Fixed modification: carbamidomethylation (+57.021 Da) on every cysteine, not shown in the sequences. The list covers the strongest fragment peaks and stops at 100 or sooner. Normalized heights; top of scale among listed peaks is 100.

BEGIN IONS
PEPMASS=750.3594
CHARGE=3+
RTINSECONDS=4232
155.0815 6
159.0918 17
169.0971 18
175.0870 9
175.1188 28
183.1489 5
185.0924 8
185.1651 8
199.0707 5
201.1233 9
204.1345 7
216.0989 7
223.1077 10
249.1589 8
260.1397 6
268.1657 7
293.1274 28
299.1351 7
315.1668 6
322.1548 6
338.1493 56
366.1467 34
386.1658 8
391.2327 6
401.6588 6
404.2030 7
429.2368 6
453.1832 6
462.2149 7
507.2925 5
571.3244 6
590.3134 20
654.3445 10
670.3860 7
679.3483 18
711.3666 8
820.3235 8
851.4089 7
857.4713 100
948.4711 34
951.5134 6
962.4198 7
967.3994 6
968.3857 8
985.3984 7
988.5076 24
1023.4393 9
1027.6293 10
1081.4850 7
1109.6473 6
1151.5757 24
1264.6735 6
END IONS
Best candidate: W[Oxidation]YSPSNSFIYMPAVKEEGK
Confidence: likely, 75%
Peaks accounted for:
159.0918 → Imm-W
169.0971 → internal PA
175.0870 → a1
185.0924 → internal SP
204.1345 → y2
268.1657 → internal PAV
299.1351 → internal PSN
315.1668 → y3-18
338.1493 → a2
366.1467 → b2
386.1658 → internal SPSN
429.2368 → y8^2+
453.1832 → b3
462.2149 → y4
590.3134 → y5
654.3445 → internal PAVKEE
820.3235 → b7-18
857.4713 → y8
967.3994 → b8-18
968.3857 → b8-17
985.3984 → b8
988.5076 → y9
1151.5757 → y10
1264.6735 → y11

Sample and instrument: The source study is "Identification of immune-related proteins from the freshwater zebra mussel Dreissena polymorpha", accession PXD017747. The sample was prepared from Dreissena polymorpha. Proteins were cut into peptides with trypsin. Spectra from Q Exactive HF.